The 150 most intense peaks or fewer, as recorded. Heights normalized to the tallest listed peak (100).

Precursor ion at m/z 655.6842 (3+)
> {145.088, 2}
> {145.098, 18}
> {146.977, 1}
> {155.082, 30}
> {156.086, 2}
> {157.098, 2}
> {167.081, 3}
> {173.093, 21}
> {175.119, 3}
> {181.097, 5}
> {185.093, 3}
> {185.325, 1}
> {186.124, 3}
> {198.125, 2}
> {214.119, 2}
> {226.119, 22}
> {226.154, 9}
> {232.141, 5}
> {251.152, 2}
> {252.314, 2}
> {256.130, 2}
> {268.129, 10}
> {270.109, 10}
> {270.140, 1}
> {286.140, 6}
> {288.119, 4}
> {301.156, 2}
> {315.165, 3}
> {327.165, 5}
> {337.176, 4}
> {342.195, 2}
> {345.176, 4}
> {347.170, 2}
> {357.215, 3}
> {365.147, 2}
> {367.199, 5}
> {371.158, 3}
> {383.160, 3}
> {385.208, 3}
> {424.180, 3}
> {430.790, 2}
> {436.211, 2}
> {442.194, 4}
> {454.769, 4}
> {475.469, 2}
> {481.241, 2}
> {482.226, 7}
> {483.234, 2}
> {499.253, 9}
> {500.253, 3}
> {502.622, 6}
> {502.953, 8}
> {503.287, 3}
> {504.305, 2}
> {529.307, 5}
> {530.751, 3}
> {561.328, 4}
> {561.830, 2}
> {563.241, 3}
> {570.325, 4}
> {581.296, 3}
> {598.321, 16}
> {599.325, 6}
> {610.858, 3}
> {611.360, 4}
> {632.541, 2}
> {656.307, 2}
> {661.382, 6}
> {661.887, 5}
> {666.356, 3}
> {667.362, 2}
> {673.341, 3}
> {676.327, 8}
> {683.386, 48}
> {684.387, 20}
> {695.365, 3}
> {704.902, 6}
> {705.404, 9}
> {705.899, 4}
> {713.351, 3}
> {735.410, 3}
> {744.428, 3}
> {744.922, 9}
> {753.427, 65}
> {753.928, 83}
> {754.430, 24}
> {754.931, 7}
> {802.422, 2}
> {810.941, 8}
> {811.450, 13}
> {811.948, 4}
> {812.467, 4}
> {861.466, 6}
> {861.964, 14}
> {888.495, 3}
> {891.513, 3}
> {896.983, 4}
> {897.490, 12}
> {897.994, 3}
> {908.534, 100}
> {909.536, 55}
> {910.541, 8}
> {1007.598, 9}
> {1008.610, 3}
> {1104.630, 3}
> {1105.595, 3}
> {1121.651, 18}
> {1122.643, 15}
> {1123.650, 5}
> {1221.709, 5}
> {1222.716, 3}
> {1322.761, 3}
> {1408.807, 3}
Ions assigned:
175.119: y1 +R
232.141: y2 +G
529.307: y5 +PLS
683.386: y7 +PG
342.195: y7(2+)
908.534: y9 +PK
454.769: y9(2+)
1007.598: y10 +V
504.305: y10(2+)
1121.651: y11 +N
561.328: y11(2+)
610.858: y12(2+) +V
661.382: y13(2+) +T
1408.807: y14 +S
704.902: y14(2+)
753.427: y15(2+) +P
810.941: y16(2+) +D
861.466: y17(2+) +T
896.983: y18(2+) +A
598.321: y18(3+)
173.093: b2 +AT
345.176: b4 +AT
666.356: y7-17
891.513: y9-17
1104.630: y11-17
744.428: y15-18(2+)
744.922: y15-17(2+)
802.422: y16-17(2+)
155.082: b2-18
226.119: b3-18
327.165: b4-18
442.194: b5-18
145.098: a2
157.098: internal PS-28
167.081: internal PS-18
185.093: internal PS
186.124: internal VN-28
214.119: internal VN
226.154: internal PK
268.129: internal PST-18
270.109: internal ATD-18
286.140: internal PST
288.119: internal ATD
315.165: internal TVN
385.208: internal PSTV
499.253: internal PSTVN
156.086: b2-18 iso1
500.253: internal PSTVN iso1
561.830: y11(2+) iso1
611.360: y12(2+) iso1
661.887: y13(2+) iso1
667.362: y7-17 iso1
684.387: y7 iso1
705.404: y14(2+) iso1
705.899: y14(2+) iso2
753.928: y15(2+) iso1
754.430: y15(2+) iso2
754.931: y15(2+) iso3
811.450: y16(2+) iso1
811.948: y16(2+) iso2
909.536: y9 iso1
910.541: y9 iso2
1008.610: y10 iso1
Putative peptide: ATATDPSTVNVPKPGPLSGR (high, 99%)
Modified residues: none; Mass error: -1.0 ppm; Intensity explained: 80%; Cleavages seen: 14 of 19; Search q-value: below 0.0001; Protein match: NADH-ubiquinone oxidoreductase 24 kDa subunit, mitochondrial (FUG_LOCUS35063, A0A4U9EL48); Residues: 258-277; Residues whose order the peaks leave open: A1-T2, P12-K13, P14-G15, P16-S18

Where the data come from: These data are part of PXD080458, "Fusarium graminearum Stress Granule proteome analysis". The sample material stems from Fusarium graminearum. Recorded for this sample: extract: stress granule-enriched fraction. The enzyme used for digestion was trypsin. Instrument used: Q Exactive.